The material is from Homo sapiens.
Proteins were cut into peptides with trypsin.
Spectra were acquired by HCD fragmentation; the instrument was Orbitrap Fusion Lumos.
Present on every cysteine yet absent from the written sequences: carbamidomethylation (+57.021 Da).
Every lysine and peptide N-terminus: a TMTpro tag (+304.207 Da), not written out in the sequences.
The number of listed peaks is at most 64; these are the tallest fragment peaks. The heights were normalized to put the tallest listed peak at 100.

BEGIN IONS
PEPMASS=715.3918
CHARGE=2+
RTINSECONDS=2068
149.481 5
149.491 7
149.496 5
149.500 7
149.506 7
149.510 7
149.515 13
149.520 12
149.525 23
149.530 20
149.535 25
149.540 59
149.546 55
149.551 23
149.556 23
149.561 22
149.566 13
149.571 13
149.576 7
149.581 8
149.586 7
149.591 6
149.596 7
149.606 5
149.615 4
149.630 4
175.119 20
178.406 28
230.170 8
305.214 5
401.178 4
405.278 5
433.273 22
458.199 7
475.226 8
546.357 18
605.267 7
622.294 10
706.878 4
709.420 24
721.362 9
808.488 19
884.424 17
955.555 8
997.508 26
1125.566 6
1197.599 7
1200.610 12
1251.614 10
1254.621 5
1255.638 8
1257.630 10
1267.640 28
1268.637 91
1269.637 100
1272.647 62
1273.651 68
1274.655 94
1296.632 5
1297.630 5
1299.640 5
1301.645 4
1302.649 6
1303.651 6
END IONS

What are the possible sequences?
QLYVFGGGER
Posterior probability: 0.99
Alternative assignments: none

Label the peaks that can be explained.
175.119 y1, 475.226 y5, 622.294 y6, 721.362 y7, 884.424 y8, 997.508 y9, 433.273 b1, 546.357 b2, 709.420 b3, 808.488 b4, 955.555 b5, 401.178 y4-NH3, 458.199 y5-NH3, 605.267 y6-NH3, 405.278 a1, 706.878 precursor-NH3 2+, 305.214 intact tag

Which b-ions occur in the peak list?
b1, b2, b3, b4 and b5.

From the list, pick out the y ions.
y1, y5, y6, y7, y8 and y9.

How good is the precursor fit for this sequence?
Taking 715.3916 as the calculated m/z, the error equals +0.3 ppm.

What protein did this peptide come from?
Rab9 effector protein with kelch motifs (RABEPK, Q7Z6M1), residues 151 to 160.